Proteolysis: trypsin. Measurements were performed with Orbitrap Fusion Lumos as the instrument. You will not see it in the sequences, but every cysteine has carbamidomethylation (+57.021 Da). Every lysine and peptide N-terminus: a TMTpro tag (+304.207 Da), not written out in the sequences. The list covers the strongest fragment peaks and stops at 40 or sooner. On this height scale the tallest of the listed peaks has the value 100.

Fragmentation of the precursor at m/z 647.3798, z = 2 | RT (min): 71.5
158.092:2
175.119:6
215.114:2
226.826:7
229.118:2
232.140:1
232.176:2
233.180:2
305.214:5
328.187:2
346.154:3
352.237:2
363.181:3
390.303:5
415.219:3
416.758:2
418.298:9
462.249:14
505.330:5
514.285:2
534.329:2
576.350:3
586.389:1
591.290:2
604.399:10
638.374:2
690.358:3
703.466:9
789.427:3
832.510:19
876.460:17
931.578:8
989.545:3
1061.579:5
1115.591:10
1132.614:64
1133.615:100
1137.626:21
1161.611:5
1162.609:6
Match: ISVVEVMGR
Match probability: 0.99
Molecular formula: C50[13C]7H101N13[15N]2O16S; Calculated mass: 1292.7447 Da; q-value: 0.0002; Order not shown by the fragments: none
Marked peaks: y1+ = 175.119, y2+ = 232.140, y3+ = 363.181, y4+ = 462.249, y5+ = 591.290, y6+ = 690.358, y7+ = 789.427, y8+ = 876.460, b1+ = 418.298, b2+ = 505.330, b3+ = 604.399, b4+ = 703.466, b5+ = 832.510, b6+ = 931.578, y1-NH3+ = 158.092, y2-NH3+ = 215.114, y3-NH3+ = 346.154, b3-H2O+ = 586.389, a1+ = 390.303, precursor-H2O++ = 638.374, internal VVE = 328.187, internal SVVE = 415.219, tag ion = 305.214